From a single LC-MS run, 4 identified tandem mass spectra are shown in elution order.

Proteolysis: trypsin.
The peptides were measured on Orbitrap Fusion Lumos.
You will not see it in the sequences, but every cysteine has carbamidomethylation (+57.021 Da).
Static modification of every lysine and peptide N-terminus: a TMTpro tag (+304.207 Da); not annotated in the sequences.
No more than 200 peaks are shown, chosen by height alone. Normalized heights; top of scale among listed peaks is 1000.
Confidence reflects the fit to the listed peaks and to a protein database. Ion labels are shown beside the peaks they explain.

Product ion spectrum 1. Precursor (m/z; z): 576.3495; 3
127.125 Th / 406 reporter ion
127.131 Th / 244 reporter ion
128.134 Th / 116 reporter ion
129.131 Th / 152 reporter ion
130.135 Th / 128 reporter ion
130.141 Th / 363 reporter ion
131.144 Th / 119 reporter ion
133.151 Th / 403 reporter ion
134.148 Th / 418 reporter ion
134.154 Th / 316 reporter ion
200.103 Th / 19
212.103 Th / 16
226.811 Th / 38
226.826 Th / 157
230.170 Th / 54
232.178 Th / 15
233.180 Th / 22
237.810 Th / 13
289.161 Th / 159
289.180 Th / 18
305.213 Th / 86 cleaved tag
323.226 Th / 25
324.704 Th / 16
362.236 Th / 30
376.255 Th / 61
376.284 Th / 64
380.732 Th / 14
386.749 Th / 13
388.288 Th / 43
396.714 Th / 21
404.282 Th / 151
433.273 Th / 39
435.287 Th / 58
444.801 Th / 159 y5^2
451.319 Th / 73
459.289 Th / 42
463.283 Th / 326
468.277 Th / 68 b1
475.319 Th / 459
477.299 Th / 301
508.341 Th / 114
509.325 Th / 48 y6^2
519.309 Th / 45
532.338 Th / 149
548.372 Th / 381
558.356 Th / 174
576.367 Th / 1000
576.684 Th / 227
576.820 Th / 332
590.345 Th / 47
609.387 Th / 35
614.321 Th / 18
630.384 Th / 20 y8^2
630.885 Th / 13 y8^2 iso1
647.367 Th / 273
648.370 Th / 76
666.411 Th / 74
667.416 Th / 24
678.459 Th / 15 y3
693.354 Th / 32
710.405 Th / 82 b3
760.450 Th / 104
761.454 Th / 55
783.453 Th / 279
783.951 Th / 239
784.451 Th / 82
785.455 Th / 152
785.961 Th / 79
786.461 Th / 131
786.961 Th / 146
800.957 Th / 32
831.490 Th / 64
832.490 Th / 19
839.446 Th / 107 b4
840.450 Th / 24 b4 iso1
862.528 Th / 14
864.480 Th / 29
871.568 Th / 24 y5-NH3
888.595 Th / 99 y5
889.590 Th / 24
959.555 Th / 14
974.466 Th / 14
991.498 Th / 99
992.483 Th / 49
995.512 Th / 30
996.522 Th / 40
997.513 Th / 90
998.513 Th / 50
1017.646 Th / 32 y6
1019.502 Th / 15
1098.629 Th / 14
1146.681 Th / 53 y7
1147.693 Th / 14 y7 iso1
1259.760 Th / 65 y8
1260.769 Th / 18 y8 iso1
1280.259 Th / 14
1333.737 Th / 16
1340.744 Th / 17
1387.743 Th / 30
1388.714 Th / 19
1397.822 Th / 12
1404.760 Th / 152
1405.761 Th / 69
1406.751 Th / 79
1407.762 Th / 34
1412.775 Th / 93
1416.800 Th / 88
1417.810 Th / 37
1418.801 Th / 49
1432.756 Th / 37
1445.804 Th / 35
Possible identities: {"YIEEPIKAR": "very likely, 90%"}
Chemical formula: C67[13C]14H133N15[15N]4O21; Calculated monoisotopic mass: 1726.0275 Da; Explained intensity: 31%; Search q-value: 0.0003
Probable second peptide in the scan: DVAGLAQTGTGK (3+, m/z 576.00): 451.319 [y1], 508.341 [y2], 519.309 [b2], 590.345 [b3], 609.387 [y3], 647.367 [b4], 666.411 [y4], 760.450 [b5], 831.490 [b6]

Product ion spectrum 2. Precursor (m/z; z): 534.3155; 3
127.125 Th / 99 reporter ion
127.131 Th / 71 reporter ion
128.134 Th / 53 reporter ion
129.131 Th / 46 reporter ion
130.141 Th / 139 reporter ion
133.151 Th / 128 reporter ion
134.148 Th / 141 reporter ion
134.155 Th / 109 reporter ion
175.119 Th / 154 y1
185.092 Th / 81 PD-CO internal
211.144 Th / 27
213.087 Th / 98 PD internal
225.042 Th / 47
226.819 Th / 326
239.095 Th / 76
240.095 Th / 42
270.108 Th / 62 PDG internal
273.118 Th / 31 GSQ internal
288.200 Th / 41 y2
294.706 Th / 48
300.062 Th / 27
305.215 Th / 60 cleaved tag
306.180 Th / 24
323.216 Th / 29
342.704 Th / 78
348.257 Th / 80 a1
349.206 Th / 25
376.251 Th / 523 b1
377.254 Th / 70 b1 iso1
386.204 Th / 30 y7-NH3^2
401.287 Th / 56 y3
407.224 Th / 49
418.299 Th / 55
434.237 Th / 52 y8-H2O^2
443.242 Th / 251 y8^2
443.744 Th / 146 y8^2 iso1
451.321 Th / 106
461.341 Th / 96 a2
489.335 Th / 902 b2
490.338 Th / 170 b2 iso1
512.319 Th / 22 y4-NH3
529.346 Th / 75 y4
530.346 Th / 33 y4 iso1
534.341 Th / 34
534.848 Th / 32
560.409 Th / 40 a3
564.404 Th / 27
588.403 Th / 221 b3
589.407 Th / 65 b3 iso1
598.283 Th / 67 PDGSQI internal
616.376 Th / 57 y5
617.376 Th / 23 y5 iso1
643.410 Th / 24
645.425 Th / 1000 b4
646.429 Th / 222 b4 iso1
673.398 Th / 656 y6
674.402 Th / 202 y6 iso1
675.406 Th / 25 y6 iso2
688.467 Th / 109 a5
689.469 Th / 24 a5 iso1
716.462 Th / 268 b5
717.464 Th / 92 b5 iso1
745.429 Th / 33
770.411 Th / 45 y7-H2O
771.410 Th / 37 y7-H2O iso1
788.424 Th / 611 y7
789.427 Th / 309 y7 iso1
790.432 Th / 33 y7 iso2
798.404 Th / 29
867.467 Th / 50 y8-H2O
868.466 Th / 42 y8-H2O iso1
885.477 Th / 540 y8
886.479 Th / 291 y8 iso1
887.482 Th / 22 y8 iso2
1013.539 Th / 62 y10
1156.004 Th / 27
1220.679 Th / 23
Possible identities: {"ALVGAPDGSQIIR": "near certain, 99%"}
Chemical formula: C64[13C]7H122N18[15N]2O21; Calculated monoisotopic mass: 1599.9269 Da; Explained intensity: 88%; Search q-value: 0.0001

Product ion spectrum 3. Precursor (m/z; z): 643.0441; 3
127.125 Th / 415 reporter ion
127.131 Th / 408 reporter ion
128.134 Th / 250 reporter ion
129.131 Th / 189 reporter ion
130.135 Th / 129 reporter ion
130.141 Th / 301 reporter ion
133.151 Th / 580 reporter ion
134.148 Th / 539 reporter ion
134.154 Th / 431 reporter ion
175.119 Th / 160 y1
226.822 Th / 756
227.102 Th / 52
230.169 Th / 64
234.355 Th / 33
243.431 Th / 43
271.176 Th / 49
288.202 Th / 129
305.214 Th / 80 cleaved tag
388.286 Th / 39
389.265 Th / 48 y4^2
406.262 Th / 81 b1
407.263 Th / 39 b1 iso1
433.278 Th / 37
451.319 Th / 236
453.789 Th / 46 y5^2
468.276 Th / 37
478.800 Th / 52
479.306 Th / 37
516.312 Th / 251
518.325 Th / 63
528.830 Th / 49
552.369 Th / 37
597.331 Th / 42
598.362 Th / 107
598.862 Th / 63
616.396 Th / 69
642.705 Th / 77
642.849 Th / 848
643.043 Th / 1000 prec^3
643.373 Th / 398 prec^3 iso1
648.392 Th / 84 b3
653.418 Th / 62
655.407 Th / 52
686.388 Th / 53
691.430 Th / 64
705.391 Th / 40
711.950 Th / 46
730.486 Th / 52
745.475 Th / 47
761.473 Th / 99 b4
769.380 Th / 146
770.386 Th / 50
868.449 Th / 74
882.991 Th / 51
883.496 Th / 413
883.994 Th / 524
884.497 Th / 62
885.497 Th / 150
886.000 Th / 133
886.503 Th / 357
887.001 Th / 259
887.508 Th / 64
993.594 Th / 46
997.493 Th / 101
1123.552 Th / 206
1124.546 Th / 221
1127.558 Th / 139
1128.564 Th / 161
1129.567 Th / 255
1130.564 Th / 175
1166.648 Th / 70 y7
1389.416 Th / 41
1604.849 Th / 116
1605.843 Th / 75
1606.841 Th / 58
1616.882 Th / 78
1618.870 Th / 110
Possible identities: {"TLELMEEVAKR": "very likely, 90%"}
Chemical formula: C72[13C]14H149N17[15N]4O25S; Calculated monoisotopic mass: 1926.1105 Da; Explained intensity: 41%; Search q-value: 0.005

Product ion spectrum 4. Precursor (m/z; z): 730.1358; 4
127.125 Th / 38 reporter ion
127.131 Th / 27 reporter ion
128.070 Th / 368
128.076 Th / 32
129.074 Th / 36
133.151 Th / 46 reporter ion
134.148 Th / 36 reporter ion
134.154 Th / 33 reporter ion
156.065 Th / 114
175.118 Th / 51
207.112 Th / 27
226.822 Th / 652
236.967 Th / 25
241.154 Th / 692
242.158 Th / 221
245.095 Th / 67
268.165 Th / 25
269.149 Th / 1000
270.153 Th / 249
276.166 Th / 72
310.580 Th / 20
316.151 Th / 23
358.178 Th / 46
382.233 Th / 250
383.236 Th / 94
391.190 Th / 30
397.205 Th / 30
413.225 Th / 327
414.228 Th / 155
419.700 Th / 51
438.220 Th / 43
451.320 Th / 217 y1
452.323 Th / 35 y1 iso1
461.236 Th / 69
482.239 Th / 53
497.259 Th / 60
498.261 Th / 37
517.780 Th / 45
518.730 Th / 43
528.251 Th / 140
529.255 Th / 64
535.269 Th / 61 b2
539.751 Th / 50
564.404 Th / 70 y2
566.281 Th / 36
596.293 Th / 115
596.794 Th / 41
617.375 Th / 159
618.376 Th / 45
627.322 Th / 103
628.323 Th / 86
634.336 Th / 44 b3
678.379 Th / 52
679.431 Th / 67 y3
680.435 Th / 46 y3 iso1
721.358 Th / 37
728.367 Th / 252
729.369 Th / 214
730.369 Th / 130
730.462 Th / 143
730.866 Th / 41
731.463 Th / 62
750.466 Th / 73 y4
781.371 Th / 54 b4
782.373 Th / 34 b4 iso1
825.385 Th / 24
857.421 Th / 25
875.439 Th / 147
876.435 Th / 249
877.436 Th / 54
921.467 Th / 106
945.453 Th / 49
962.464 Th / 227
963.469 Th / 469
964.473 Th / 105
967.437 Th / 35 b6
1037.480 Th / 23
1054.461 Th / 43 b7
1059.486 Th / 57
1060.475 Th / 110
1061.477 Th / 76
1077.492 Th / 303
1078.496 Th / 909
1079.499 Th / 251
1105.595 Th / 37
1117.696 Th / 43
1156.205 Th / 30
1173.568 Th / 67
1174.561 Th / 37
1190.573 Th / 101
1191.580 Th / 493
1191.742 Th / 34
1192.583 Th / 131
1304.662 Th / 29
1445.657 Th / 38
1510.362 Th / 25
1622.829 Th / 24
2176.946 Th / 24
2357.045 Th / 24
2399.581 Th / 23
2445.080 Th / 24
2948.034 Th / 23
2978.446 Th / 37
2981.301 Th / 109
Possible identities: {"DDVM(ox)GESLYNPM(ox)LPGIVADLK": "very likely, 90%"}
Chemical formula: C116[13C]14H211N25[15N]4O41S2; Calculated monoisotopic mass: 2916.5110 Da; Explained intensity: 8%; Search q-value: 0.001